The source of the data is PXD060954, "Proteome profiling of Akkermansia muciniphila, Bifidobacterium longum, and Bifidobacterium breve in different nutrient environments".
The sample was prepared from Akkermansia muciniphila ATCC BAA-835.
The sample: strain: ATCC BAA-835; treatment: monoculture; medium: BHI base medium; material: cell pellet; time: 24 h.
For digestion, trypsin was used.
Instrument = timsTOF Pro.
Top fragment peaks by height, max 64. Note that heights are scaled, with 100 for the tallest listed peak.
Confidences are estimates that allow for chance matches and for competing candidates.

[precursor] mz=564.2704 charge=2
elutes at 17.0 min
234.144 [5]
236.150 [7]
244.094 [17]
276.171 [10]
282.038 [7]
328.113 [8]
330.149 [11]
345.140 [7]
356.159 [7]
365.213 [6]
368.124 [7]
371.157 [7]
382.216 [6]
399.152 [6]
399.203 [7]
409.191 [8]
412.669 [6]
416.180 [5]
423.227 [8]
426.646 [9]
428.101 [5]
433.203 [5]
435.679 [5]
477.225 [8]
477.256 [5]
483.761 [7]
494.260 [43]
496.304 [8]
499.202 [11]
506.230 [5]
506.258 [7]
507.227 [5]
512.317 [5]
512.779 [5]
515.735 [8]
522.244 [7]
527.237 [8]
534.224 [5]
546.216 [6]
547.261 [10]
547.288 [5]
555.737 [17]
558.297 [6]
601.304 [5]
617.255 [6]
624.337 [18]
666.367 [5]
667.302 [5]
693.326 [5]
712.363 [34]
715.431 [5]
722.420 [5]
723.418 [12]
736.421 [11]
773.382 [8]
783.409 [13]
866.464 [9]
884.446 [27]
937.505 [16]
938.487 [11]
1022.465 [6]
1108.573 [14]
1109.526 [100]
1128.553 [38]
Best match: QDTAFAAEFK
Est. probability: 0.99
Error: -2.9 ppm; Backbone bonds with an ion: 5 of 9; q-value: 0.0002; Protein match: Cytochrome-c peroxidase (Amuc_1091, B2UR32); Observed mass: 1126.526 Da; Peptide ends: one end was not made by the enzyme
Peak labels: 244.094: b2+, 276.171: y2-H2O+, 328.113: b3-NH3+, 345.140: b3+, 399.152: b4-NH3+, 416.180: b4+, 423.227: y3+, 494.260: y4+, 546.216: b5-NH3+, 547.288: y5-H2O+, 617.255: b6-NH3+, 712.363: y6+, 783.409: y7+, 884.446: y8+